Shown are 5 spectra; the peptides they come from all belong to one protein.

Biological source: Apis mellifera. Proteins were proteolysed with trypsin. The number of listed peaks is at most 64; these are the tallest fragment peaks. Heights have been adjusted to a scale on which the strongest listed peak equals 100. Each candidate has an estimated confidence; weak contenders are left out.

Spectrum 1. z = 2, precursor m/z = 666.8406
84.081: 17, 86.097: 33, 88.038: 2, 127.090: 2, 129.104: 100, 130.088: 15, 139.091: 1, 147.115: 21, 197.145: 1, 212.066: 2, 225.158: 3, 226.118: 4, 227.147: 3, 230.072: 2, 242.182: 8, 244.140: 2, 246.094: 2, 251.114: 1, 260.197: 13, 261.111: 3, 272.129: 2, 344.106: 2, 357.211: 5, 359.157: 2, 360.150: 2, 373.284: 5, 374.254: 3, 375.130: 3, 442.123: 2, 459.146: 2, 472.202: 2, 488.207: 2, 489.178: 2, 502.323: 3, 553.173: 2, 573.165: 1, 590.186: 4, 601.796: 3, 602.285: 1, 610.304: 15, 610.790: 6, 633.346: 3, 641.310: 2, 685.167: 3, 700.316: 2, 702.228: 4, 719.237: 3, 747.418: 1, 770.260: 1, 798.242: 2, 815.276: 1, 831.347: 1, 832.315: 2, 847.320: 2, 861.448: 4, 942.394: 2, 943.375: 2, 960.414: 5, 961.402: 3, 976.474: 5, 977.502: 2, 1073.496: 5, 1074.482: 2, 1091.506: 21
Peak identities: 147.12 = y1 +K, 260.20 = y2 +I, 373.28 = y3 +I, 502.32 = y4 +E, 633.35 = y5 +M, 747.42 = y6 +N, 861.45 = y7 +N, 976.47 = y8 +D, 1091.51 = y9 +D, 610.30 = y10 2+ +K, 242.18 = b2 +LK, 357.21 = b3 +D, 700.32 = b6 +DNN, 831.35 = b7 +M, 960.41 = b8 +E, 1073.50 = b9 +I, 129.10 = y1-H2O, 130.09 = y1-NH3, 1074.48 = y9-NH3, 601.80 = y10-NH3 2+, 225.16 = b2-NH3, 942.39 = b8-H2O, 943.38 = b8-NH3, 472.20 = b8-NH3 2+, 230.07 = int DN, 246.09 = int NM, 359.16 = int KDD, 375.13 = int NME, 459.15 = int DDNN, 489.18 = int NNME, 84.08 = immonium K-NH3, 86.10 = immonium L/I, 88.04 = immonium D, 961.40 = b8 isotope
Plausible peptides:
  LKDDNNMEIIK (prob. 99%)

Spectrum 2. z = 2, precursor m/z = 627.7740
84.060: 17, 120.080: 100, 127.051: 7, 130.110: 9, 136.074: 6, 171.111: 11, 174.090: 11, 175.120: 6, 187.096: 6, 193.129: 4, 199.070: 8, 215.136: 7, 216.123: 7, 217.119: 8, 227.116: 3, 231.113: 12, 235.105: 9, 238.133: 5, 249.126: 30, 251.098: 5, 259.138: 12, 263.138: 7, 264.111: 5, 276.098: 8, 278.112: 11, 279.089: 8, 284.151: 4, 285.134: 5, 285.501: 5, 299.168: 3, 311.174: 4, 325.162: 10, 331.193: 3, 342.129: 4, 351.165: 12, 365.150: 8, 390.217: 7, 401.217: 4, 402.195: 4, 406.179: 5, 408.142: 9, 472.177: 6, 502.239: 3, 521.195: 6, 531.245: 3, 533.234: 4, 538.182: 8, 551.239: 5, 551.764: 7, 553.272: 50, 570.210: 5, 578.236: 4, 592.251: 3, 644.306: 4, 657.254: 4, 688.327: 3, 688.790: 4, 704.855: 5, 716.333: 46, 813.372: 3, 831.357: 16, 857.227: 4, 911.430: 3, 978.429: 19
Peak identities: 175.12 = y1 +R, 390.22 = y3 +NT, 553.27 = y4 +Y, 716.33 = y5 +Y, 831.36 = y6 +D, 978.43 = y7 +F, 259.14 = y2-NH3, 406.18 = b3-H2O, 521.20 = b4-H2O, 249.13 = a2, 278.11 = int YN, 120.08 = immonium F, 136.07 = immonium Y
Plausible peptides:
  EFFDYYNTR (prob. 99%)

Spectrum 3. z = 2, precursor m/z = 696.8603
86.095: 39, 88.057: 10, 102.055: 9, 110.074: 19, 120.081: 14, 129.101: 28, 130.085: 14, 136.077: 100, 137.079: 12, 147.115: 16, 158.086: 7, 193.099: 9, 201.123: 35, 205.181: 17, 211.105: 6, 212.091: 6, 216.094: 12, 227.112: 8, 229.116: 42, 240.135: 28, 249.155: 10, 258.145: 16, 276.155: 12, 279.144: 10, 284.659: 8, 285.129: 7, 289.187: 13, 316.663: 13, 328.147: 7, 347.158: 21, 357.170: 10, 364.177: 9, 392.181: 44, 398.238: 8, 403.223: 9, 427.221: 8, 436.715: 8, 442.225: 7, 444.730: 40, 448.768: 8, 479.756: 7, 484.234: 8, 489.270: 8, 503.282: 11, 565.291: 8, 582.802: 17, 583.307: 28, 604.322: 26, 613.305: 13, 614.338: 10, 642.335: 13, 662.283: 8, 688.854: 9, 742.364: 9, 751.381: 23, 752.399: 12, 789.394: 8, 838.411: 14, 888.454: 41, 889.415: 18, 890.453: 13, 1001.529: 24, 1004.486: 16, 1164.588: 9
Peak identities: 147.12 = y1 +K, 276.16 = y2 +E, 503.28 = y4 +NL, 604.32 = y5 +T, 751.38 = y6 +F, 888.45 = y7 +H, 444.73 = y7 2+, 1001.53 = y8 +I, 1164.59 = y9 +Y, 582.80 = y9 2+, 229.12 = b2 +DL, 392.18 = b3 +Y, 642.34 = b5 +IH, 789.39 = b6 +F, 890.45 = b7 +T, 1004.49 = b8 +N, 129.10 = y1-H2O, 130.09 = y1-NH3, 258.15 = y2-H2O, 211.11 = b2-H2O, 436.72 = b7-H2O 2+, 201.12 = a2, 364.18 = a3, 216.09 = int TN, 285.13 = int HF, 357.17 = int NLE, 86.10 = immonium L/I, 102.06 = immonium E, 110.07 = immonium H, 120.08 = immonium F, 136.08 = immonium Y, 137.08 = immonium Y isotope
Plausible peptides:
  DLYIHFTNLEK (prob. 99%)

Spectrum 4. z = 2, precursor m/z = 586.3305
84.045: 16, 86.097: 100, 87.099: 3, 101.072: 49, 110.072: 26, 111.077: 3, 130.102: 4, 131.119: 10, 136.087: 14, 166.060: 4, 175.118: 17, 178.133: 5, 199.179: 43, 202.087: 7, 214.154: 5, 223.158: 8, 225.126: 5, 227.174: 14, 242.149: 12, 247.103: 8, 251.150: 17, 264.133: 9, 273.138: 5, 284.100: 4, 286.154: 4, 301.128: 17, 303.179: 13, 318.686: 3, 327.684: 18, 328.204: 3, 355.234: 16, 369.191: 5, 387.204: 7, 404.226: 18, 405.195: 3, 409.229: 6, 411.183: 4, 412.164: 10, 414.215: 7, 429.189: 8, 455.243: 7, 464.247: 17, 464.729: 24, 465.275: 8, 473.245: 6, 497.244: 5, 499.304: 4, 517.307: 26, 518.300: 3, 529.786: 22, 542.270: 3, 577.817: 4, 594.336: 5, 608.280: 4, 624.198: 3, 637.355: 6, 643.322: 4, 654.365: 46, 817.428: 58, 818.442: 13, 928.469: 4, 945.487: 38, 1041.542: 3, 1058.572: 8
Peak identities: 175.12 = y1 +R, 303.18 = y2 +Q, 404.23 = y3 +T, 517.31 = y4 +L, 654.37 = y5 +H, 327.68 = y5 2+, 817.43 = y6 +Y, 945.49 = y7 +Q, 473.25 = y7 2+, 1058.57 = y8 +L, 529.79 = y8 2+, 227.17 = b2 +IL, 355.23 = b3 +Q, 518.30 = b4 +Y, 286.15 = y2-NH3, 387.20 = y3-NH3, 499.30 = y4-H2O, 318.69 = y5-H2O 2+, 928.47 = y7-NH3, 464.25 = y7-H2O 2+, 464.73 = y7-NH3 2+, 1041.54 = y8-NH3, 637.36 = b5-H2O, 199.18 = a2, 577.82 = prec-NH3 2+, 214.15 = int LQ-CO, 223.16 = int HL-CO, 242.15 = int LQ, 251.15 = int HL, 273.14 = int YH-CO, 301.13 = int YH, 414.22 = int YHL, 429.19 = int QYH, 542.27 = int LQYH, 84.05 = immonium Q-NH3, 86.10 = immonium L/I, 101.07 = immonium Q, 110.07 = immonium H, 87.10 = immonium L/I isotope, 111.08 = immonium H isotope, 818.44 = y6 isotope
Plausible peptides:
  ILQYHLTQR (prob. 99%)

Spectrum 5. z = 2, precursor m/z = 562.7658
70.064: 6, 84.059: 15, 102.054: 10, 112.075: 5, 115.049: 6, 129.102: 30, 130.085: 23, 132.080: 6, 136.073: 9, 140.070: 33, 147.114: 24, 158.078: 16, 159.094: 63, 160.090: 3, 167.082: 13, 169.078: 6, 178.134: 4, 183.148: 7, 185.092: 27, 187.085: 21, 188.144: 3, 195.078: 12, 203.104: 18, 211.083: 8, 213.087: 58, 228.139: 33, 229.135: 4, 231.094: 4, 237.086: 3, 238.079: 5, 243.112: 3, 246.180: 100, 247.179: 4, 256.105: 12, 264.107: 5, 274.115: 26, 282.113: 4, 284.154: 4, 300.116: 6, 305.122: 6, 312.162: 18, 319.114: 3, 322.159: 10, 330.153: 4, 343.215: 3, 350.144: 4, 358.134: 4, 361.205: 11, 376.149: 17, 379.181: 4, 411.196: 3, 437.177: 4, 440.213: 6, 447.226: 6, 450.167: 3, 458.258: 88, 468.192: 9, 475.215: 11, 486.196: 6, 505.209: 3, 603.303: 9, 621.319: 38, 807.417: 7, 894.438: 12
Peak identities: 147.11 = y1 +K, 246.18 = y2 +V, 361.21 = y3 +D, 458.26 = y4 +P, 621.32 = y5 +Y, 807.42 = y6 +W, 894.44 = y7 +S, 231.09 = b2 +ET, 129.10 = y1-H2O, 130.09 = y1-NH3, 603.30 = y5-H2O, 213.09 = b2-H2O, 300.12 = b3-H2O, 486.20 = b4-H2O, 102.05 = a1, 203.10 = a2, 256.11 = int SW-H2O, 274.12 = int SW, 322.16 = int WY-CO, 350.14 = int WY, 376.15 = int YPD, 437.18 = int SWY, 475.22 = int YPDV, 70.06 = immonium P, 136.07 = immonium Y, 159.09 = immonium W
Plausible peptides:
  ETSWYPDVK (prob. 99%)

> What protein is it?
Multiple inositol polyphosphate phosphatase 1 (100578307, A0A7M7G9X0).

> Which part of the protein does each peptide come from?
LKDDNNMEIIK (84-94), ILQYHLTQR (205-213), EFFDYYNTR (214-222), ETSWYPDVK (268-276), DLYIHFTNLEK (319-329).

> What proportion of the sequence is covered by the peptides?
49 out of 446 residues (11%).